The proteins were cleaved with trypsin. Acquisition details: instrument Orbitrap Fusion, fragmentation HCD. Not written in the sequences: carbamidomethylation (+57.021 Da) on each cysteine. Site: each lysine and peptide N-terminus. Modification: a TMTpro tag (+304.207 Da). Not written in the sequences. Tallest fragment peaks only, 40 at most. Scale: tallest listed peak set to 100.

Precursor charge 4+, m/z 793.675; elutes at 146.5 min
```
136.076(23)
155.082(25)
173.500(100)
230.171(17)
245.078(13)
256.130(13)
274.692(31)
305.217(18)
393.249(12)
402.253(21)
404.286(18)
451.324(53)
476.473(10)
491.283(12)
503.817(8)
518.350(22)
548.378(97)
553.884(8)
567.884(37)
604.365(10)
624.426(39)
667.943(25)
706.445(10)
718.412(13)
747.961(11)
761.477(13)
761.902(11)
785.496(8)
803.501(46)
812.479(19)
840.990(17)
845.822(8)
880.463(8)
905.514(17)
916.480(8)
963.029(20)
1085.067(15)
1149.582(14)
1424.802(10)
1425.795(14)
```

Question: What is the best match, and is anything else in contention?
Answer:
  KVAQVLSCEGEDEDEAPGTPK	0.99

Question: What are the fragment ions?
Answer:
155.082 → internal PG
245.078 → internal ED
256.130 → internal PGT
274.692 → y2++
305.217 → cleaved tag
393.249 → y5-H2O++
402.253 → y5++
451.324 → y1+
518.350 → b4++
548.378 → y2+
567.884 → b5++
624.426 → b6++
667.943 → b7++
706.445 → y4+
747.961 → b8++
785.496 → y5-H2O+
803.501 → y5+
812.479 → b9++
840.990 → b10++
905.514 → b11++
963.029 → b12++
1085.067 → b14++
1149.582 → b15++

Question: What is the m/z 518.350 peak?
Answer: m/z 518.350 is labelled b4++, which refers to the first 4 residues (KVAQ), charge 2+.

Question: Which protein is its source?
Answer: DNA ligase 1 (Lig1, P37913), residues 59 to 79.

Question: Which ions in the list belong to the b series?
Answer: b4, b5, b6, b7, b8, b9, b10, b11, b12, b14 and b15.

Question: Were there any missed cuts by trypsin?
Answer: 1 found, after K1.